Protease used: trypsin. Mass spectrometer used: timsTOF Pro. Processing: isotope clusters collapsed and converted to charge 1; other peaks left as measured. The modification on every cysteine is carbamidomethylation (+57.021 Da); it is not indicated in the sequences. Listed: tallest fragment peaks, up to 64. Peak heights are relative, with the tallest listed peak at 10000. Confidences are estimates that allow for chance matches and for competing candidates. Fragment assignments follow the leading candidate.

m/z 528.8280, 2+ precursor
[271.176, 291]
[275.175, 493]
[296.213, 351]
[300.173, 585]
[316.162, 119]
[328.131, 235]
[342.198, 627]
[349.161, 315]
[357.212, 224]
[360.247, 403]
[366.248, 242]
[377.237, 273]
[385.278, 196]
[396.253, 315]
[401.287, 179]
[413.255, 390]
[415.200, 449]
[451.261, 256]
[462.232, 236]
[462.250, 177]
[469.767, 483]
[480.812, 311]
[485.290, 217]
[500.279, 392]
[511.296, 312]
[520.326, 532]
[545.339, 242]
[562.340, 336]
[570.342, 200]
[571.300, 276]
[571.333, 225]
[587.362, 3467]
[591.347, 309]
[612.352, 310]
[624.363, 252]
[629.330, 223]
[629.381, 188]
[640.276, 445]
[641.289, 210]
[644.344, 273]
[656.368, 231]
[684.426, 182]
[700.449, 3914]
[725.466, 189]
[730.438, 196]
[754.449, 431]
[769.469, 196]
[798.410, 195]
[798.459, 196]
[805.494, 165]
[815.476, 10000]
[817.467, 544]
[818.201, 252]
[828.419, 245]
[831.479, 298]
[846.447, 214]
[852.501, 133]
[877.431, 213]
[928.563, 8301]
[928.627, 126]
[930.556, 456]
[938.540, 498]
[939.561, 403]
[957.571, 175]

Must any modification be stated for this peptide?
Nope.

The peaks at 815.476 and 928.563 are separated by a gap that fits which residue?
The step is 113.087; leucine or isoleucine (L/I) has residue mass 113.084 and matches it.

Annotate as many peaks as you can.
mz,ion
401.29,y3
587.36,y4
700.45,y5
815.48,y6
928.56,y7
357.21,b3
656.37,b5
769.47,b6
271.18,y2-17
570.34,y4-17
798.46,y6-17
520.33,precursor-17^2
413.26,int(LWI)

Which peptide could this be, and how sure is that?
KLDLWILR
Estimated probability: 99%

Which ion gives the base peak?
The signal at m/z 815.476 is annotated y6: the last 6 residues (DLWILR), charge 1+.

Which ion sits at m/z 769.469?
Ion b6 is the peak at m/z 769.469: the first 6 residues (KLDLWI), charge 1+.

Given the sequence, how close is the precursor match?
The error is -7.3 ppm relative to the theoretical m/z of 528.8319.